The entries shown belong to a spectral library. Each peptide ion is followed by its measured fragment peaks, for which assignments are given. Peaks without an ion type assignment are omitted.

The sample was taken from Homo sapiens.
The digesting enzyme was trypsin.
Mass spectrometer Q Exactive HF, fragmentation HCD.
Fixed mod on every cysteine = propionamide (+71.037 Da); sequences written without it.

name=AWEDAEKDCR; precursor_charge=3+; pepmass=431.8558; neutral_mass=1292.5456
peak_mz	Intensity	assignment
102.055	23.4	immonium E
112.087	6.8	immonium R-NH3
159.091	34.3	immonium W
175.118	21.7	y1
230.128	40.5	a2
258.122	17.6	b2
288.134	8.0	y4-NH3++
296.647	9.1	y4++
349.164	100.0	y2
352.159	7.9	y5-H2O++
396.685	22.2	y6++
454.198	19.3	y7++
464.191	25.8	y3
509.716	35.2	y8-H2O++
518.721	31.0	y8++
592.285	24.2	y4
611.761	8.8	y9++
721.325	14.3	y5
792.360	12.5	y6
907.390	12.4	y7
END
Conf.: near certain

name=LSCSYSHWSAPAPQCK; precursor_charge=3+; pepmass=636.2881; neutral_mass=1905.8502
peak_mz	Intensity	assignment
136.075	52.8	immonium Y
141.102	12.2	int. AP-CO
147.112	14.5	y1
159.091	15.7	immonium W
169.096	11.7	int. AP
173.128	24.0	a2
201.123	18.9	b2
225.097	8.5	int. SH
226.118	16.5	int. PQ
321.158	38.3	y2
357.158	8.3	b3-H2O
357.681	12.3	y6++
400.162	10.0	int. PQC
528.254	6.1	y4-H2O
546.268	100.0	y4
617.306	11.4	y5
714.358	70.0	y6
766.846	9.0	y13++
785.395	16.9	y7
853.871	9.8	y14++
854.367	16.1	y14++ 13C
872.429	28.2	y8
897.386	15.3	y15++
897.884	22.7	y15++ 13C
1058.506	23.3	y9
END
Conf.: near certain